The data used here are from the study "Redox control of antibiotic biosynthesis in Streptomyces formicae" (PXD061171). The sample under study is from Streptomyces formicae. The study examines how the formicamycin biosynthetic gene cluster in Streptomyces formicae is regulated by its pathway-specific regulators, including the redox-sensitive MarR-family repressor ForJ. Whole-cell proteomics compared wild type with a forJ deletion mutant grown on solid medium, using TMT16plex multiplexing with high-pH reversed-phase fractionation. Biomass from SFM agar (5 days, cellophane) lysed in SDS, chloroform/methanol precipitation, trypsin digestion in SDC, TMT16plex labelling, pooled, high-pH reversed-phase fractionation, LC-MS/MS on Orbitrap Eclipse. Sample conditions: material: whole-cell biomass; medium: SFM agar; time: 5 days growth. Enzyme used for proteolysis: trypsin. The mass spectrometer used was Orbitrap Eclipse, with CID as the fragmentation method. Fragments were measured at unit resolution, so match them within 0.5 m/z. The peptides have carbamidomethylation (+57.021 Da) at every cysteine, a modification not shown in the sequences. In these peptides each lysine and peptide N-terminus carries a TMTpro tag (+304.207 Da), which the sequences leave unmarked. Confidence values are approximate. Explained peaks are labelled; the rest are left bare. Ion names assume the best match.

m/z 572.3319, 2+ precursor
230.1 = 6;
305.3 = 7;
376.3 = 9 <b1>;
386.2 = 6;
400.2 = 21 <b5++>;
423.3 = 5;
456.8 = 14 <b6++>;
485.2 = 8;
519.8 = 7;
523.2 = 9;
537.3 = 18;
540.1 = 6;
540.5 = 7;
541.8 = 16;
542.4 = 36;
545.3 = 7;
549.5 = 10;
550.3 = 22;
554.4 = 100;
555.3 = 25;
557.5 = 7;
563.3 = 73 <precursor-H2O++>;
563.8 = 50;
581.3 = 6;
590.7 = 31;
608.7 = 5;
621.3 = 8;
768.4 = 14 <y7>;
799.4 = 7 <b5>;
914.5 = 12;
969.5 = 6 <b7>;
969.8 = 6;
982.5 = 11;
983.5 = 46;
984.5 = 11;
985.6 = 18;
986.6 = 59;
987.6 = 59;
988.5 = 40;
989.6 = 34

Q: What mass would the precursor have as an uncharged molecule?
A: It is 1142.649 Da, since (m/z − 1.00728) × 2 gives that value.

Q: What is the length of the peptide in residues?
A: Its length is 8 residues.

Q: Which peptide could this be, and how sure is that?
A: ATQGHIGR
Confidence: 95%

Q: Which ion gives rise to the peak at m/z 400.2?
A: m/z 400.2 is labelled b5++, which refers to the first 5 residues (ATQGH), charge 2+.

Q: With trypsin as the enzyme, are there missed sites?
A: Zero missed sites.

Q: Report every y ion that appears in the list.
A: y7.